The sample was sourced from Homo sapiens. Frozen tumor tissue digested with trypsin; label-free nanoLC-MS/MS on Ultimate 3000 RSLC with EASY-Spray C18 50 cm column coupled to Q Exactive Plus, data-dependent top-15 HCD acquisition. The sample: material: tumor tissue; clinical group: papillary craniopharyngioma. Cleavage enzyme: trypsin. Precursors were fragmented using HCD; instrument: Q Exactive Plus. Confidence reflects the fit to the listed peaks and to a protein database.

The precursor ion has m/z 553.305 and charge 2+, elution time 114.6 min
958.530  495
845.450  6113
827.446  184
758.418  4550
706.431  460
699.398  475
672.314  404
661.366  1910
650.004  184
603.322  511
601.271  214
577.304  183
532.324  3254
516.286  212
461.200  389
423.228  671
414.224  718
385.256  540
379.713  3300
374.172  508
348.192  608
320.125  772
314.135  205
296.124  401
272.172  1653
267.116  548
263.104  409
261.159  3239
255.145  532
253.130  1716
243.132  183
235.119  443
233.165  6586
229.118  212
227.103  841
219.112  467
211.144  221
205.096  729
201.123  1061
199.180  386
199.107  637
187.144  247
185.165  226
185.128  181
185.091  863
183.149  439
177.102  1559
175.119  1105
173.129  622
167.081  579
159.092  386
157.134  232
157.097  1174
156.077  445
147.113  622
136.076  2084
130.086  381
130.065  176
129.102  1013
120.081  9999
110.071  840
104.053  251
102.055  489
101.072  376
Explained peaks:
- imm. E, 102.055
- imm. F, 120.081
- SP-CO internal, 157.097
- SP-H2O internal, 167.081
- LS-CO internal, 173.129
- y1, 175.119
- IP-CO internal, 183.149
- SP internal, 185.091
- PE-CO internal, 199.107
- LS internal, 201.123
- IP internal, 211.144
- PE internal, 227.103
- a2, 233.165
- y2-NH3, 255.145
- b2, 261.159
- y2, 272.172
- SPE-H2O internal, 296.124
- SPE internal, 314.135
- b3, 348.192
- PEF internal, 374.172
- y6^2+, 379.713
- y3, 385.256
- y7-H2O^2+, 414.224
- y7^2+, 423.228
- SPEF internal, 461.200
- y4, 532.324
- y5, 661.366
- y6, 758.418
- y7-H2O, 827.446
- y7, 845.450
- y8, 958.530
Candidates:
1) FLSPEFIPR (prob. 99%)
Modifications: none
Monoisotopic mass: 1104.5968 Da
Matched intensity: 75%
From protein: Large ribosomal subunit protein bL19m (MRPL19, P49406)
Position in protein: 75-83
Neutral mass: 1104.595 Da